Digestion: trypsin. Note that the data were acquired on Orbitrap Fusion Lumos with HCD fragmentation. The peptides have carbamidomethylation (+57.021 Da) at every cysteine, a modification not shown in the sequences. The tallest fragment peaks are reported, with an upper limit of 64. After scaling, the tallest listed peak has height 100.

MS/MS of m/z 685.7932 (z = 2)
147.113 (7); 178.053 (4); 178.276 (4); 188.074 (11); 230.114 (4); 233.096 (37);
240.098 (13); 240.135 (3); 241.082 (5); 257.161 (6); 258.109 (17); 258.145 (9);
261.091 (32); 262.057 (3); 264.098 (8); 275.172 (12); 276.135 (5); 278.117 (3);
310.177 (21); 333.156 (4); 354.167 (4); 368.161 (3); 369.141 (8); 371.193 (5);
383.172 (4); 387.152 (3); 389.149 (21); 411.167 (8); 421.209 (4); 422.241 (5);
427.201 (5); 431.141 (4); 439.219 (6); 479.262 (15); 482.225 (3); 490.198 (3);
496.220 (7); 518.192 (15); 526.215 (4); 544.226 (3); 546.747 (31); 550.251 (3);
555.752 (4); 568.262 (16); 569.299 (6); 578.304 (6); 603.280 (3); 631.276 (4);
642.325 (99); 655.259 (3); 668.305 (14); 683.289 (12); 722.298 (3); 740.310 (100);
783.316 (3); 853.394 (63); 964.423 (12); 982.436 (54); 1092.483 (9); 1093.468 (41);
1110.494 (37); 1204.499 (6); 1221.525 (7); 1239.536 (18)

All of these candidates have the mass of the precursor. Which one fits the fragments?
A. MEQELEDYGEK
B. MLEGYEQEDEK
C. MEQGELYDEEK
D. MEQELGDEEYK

Option: D; peptide: MEQELGDEEYK.

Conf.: 99%
Ion assignments: 147.113 [y1]; 310.177 [y2]; 439.219 [y3]; 568.262 [y4]; 683.289 [y5]; 740.310 [y6]; 853.394 [y7]; 427.201 [y7++]; 982.436 [y8]; 1110.494 [y9]; 555.752 [y9++]; 1239.536 [y10]; 261.091 [b2]; 389.149 [b3]; 518.192 [b4]; 631.276 [b5]; 421.209 [y3-H2O]; 550.251 [y4-H2O]; 722.298 [y6-H2O]; 964.423 [y8-H2O]; 1092.483 [y9-H2O]; 1093.468 [y9-NH3]; 546.747 [y9-H2O++]; 1221.525 [y10-H2O]; 233.096 [a2]; 490.198 [a4]; 603.280 [a5]; 230.114 [internal EQ-CO]; 240.098 [internal EQ-H2O]; 258.109 [internal EQ]; 369.141 [internal EQE-H2O]; 371.193 [internal QEL]; 387.152 [internal EQE]; 431.141 [internal GDEE]